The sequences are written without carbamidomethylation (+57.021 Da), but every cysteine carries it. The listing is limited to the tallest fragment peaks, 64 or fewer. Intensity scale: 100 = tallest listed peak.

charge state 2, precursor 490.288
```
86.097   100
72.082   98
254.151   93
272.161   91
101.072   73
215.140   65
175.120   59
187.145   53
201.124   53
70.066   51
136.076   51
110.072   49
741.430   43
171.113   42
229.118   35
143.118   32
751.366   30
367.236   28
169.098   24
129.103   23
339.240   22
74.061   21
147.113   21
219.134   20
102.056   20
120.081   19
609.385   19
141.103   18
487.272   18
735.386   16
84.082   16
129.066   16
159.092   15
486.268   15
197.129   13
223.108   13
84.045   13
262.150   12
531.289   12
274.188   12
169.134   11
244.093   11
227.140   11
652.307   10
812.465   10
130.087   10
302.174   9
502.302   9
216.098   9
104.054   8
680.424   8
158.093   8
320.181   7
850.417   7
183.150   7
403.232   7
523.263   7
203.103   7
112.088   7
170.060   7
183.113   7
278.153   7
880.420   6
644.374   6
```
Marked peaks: 72.082 = imm(V) | 86.097 = imm(L/I) | 110.072 = imm(H) | 112.088 = imm(R-NH3) | 158.093 = y1-NH3 | 175.120 = y1 | 201.124 = a2 | 229.118 = b2 | 272.161 = a3 | 274.188 = y2 | 403.232 = b8^2+ | 609.385 = y5 | 680.424 = y6
Top candidate: DLAAHVVVR
Posterior probability: 98%
Elemental formula: C43H74N14O12
Intensity explained: 34%
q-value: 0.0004
Protein: Mycothiol-dependent maleylpyruvate isomerase metal-binding domain-containing protein (SRIMR7_30865, A0ABY3Z9X1)
Taxon: Streptomyces rimosus
Residues the ladder does not order: D1-L2, H5-V7

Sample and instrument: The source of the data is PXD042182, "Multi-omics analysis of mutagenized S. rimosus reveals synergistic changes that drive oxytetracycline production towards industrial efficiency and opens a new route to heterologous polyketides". Species: Streptomyces rimosus subsp. rimosus. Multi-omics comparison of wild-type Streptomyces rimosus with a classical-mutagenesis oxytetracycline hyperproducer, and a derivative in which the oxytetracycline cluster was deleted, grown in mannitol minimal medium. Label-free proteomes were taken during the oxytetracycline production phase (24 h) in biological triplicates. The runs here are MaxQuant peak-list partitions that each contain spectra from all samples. Recorded for this sample: material: cells. Proteolysis: trypsin. MS instrument: Q Exactive HF. Note that fragments of known charge are reported as if singly charged.